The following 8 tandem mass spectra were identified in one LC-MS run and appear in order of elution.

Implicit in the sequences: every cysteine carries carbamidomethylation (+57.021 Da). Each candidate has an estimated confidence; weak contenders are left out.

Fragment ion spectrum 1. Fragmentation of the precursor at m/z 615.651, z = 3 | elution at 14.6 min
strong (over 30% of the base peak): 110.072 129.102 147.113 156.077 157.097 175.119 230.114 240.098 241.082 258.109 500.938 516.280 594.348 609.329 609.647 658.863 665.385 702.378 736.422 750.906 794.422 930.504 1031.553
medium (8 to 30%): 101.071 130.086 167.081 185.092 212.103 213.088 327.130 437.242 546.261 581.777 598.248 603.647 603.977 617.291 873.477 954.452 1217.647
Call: QESPSVSVTGHAAPGHKR
Reliability: confident, 99%
Chemical formula: C77H125N27O26; Bond coverage: 12 of 17
Ion assignments: a1 101.071, immonium H 110.072, internal SP-CO 157.097, internal SP-H2O 167.081, y1 175.119, internal SP 185.092, a2 230.114, b2-H2O 240.098, b2-NH3 241.082, b2 258.109, b3-H2O 327.130, y8^2 437.242, y15^3 500.938, y10^2 516.280, b11-H2O^2 546.261, b12-H2O^2 581.777, y5 594.348, y12^2 609.329, precursor-H2O^3 609.647, b13-H2O^2 617.291, y13^2 658.863, y6 665.385, y14^2 702.378, y7 736.422, y15^2 750.906, y16^2 794.422, y8 873.477, y9 930.504, b10-H2O 954.452, y10 1031.553, y12 1217.647

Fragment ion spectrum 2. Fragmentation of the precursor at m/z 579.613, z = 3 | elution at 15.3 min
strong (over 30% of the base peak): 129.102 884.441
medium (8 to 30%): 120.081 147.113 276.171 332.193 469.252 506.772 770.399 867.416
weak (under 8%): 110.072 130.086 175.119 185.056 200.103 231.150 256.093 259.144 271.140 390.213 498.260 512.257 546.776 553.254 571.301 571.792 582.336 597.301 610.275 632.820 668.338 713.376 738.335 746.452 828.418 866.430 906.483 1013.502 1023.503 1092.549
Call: DSAQAATGECTATVAKR
Reliability: probable, 90%
Chemical formula: C68H117N23O28S; Bond coverage: 8 of 16
Ion assignments: y1 175.119, b2-H2O 185.056, b3-H2O 256.093, y15^3 512.257, y10^2 546.776, y11^2 597.301, y12^2 632.820, y13^2 668.338, y7 746.452, y8 906.483, y10 1092.549
Further peaks fit a co-eluting peptide: FKNGMLHGQK (2+, m/z 580.31): y1 147.113, b2 276.171, y3 332.193, b3 390.213, y4 469.252, y5 582.336, y6 713.376, y7 770.399, b7 828.418, y8 884.441, b9 1013.502

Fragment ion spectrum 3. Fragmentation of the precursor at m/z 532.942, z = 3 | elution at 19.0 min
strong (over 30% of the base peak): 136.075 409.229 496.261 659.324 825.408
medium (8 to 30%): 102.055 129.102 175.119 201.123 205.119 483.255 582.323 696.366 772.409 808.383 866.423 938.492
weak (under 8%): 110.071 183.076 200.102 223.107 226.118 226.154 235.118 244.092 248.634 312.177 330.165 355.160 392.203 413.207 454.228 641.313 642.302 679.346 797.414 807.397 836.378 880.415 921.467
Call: KPQEVNELYSPHR
Reliability: confident, 99%
Chemical formula: C70H109N21O22; Bond coverage: 10 of 12
Ion assignments: immonium E 102.055, immonium H 110.071, immonium Y 136.075, y1 175.119, y3^2 205.119, internal PQ 226.118, b2 226.154, internal PH 235.118, internal NE 244.092, y4^2 248.634, y2 312.177, y5^2 330.165, internal PQE 355.160, y3-NH3 392.203, y3 409.229, b7^2 413.207, internal PQEV 454.228, b4 483.255, y4 496.261, b5 582.323, y5-H2O 641.313, y5-NH3 642.302, y5 659.324, b6-NH3 679.346, b6 696.366, y6 772.409, a7 797.414, b7-H2O 807.397, b7-NH3 808.383, b7 825.408, b8-NH3 921.467, b8 938.492

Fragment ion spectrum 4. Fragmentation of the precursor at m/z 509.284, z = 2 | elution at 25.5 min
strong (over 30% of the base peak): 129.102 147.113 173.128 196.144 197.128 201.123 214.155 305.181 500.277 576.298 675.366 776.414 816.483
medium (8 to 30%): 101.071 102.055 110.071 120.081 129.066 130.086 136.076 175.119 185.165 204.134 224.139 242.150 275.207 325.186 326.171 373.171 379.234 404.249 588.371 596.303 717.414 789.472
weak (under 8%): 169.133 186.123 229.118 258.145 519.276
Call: QITVGDVTGK
Reliability: confident, 99%
Chemical formula: C43H76N12O16; Bond coverage: 8 of 9
Ion assignments: a1 101.071, y1-H2O 129.102, y1-NH3 130.086, y1 147.113, internal TV-CO 173.128, y2-H2O 186.123, internal TV 201.123, y2 204.134, a2 214.155, b2-H2O 224.139, b2 242.150, internal TVG 258.145, y3 305.181, b3-H2O 325.186, b3-NH3 326.171, internal TVGD 373.171, y4 404.249, precursor-H2O^2 500.277, y5 519.276, y6 576.298, b6-H2O 596.303, y7 675.366, y8 776.414

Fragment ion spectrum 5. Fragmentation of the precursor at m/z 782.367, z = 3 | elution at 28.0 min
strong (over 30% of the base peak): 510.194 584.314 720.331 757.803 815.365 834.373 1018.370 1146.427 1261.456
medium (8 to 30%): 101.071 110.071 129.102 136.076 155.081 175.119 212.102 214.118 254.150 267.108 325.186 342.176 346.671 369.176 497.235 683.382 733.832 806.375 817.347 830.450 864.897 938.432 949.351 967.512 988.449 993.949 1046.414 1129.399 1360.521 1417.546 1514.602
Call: VNQQFVYSCDHHFVPPSQR
Reliability: confident, 99%
Chemical formula: C104H149N31O30S; Bond coverage: 11 of 18
Ion assignments: immonium Q 101.071, immonium H 110.071, immonium Y 136.076, y1 175.119, b2 214.118, b3 342.176, internal FVYS 497.235, y5 584.314, y6 683.382, y12^2 733.832, y13^2 815.365, y7 830.450, y14^2 864.897, y15^2 938.432, y8 967.512, y16-NH3^2 993.949

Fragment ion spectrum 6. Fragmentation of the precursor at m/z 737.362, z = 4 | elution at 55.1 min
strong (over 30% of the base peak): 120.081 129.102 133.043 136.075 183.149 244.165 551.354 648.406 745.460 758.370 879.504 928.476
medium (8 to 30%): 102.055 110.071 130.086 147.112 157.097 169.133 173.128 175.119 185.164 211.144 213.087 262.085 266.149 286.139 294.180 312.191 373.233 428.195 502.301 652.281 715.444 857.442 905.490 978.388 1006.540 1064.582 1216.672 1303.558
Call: CTEEGKWSPDLPVCAPITCPPPPIPK
Reliability: probable, 90%
Chemical formula: C131H204N32O39S3; Bond coverage: 11 of 25
Ion assignments: immonium E 102.055, y1-H2O 129.102, y1-NH3 130.086, a1 133.043, y1 147.112, internal LP-CO 183.149, internal LP 211.144, internal PD 213.087, y2 244.165, b2 262.085, internal PIT-H2O 294.180, internal PIT 312.191, y7^2 373.233, internal PVCA 428.195, internal PPPPI 502.301, y5 551.354, y6 648.406, b11^2 652.281, y7 745.460, y8 905.490, b8 978.388, y9 1006.540, y11 1216.672, b11 1303.558
Further peaks fit a co-eluting peptide: GVEFLAVPSTYYK (2+, m/z 737.38): b2 157.097, b3 286.139, y6 758.370, y7 857.442, y8 928.476

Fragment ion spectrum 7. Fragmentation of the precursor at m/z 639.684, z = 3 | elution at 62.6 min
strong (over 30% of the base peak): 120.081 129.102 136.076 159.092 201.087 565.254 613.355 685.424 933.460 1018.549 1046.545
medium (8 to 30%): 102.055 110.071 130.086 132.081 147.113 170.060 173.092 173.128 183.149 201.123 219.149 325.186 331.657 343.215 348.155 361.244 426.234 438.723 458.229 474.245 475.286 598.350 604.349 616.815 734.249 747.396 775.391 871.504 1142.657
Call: RFTCPLTGLWPINTLK
Reliability: confident, 99%
Chemical formula: C89H141N23O22S; Bond coverage: 10 of 15
Ion assignments: immonium F 120.081, y1-H2O 129.102, y1-NH3 130.086, y1 147.113, immonium W 159.092, internal PIN 325.186, b5^2 331.657, y6^2 343.215, y3 361.244, internal PINT 426.234, b7^2 438.723, b8-H2O^2 458.229, y4 475.286, b4 565.254, b10^2 616.815, y6 685.424, a6 747.396, b6 775.391, y7 871.504, b8 933.460, a9 1018.549, b9 1046.545, y10 1142.657

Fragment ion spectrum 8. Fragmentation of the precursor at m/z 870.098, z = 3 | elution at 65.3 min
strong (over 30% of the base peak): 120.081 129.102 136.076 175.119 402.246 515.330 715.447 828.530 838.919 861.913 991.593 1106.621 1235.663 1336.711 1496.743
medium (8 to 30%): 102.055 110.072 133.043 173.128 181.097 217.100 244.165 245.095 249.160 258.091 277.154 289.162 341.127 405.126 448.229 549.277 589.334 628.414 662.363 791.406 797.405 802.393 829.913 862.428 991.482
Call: LYVAAAVIESPGGEMEEAELTSWR
Reliability: probable, 90%
Chemical formula: C115H178N28O39S; Bond coverage: 8 of 23
Ion assignments: immonium E 102.055, immonium Y 136.076, y1 175.119, a2 249.160, b2 277.154, y3 448.229, y4 549.277, b6 589.334, y5 662.363, y6 791.406, y8 991.482
Further peaks fit a co-eluting peptide: M[Oxidation]PCTEDYLSLILNR (2+, m/z 870.92): b2 245.095, y2 289.162, y3 402.246, b3 405.126, y4 515.330, y5 628.414, y6 715.447, y7 828.530, y8 991.593, y9 1106.621, y10 1235.663, y11 1336.711, y12 1496.743

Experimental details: For digestion, trypsin was used. MS instrument: Q Exactive HF-X.